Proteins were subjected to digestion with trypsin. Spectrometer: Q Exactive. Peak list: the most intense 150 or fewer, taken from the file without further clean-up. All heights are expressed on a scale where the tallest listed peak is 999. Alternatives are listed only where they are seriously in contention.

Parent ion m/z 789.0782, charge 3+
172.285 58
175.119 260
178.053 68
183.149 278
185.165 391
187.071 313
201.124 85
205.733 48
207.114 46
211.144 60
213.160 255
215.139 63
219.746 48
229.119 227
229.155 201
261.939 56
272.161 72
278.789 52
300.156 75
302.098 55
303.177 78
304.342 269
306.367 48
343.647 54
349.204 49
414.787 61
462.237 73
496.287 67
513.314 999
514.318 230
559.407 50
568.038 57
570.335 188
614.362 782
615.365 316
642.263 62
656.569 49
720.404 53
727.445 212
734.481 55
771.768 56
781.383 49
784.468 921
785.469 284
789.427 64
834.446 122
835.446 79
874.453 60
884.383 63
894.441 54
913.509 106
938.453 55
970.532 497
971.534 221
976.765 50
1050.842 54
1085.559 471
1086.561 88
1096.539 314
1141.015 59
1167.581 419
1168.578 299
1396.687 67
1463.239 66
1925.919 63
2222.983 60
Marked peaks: {"175.119": "y1", "303.177": "y2", "513.314": "y4", "614.362": "y5", "727.445": "y6", "784.468": "y7", "913.509": "y8", "970.532": "y9", "1085.559": "y10", "213.160": "b2", "720.404": "b7", "834.446": "b8", "1096.539": "b10", "1167.581": "b11", "496.287": "y4-NH3", "185.165": "a2", "183.149": "int(PL-CO)", "187.071": "int(DA)", "201.124": "int(LD-CO)", "211.144": "int(PL)", "215.139": "int(LT)", "229.119": "int(LD)", "272.161": "int(GLT)", "300.156": "int(DAL)", "302.098": "int(DGE)", "514.318": "y4 isotope", "615.365": "y5 isotope", "785.469": "y7 isotope", "835.446": "b8 isotope", "971.534": "y9 isotope", "1086.561": "y10 isotope", "1168.578": "b11 isotope"}
First choice: VLIEHGANFDALDGEGLTPLQR
How sure: 0.99
Runners-up: none in contention
PTMs: none; Formula: C104H165N29O34; Monoisotopic mass: 2364.2074 Da; Precursor mass error: +2.3 ppm; Bond coverage: 14 of 21; Order not shown by the fragments: V1-L2, I3-A7, F9-D10, P19-L20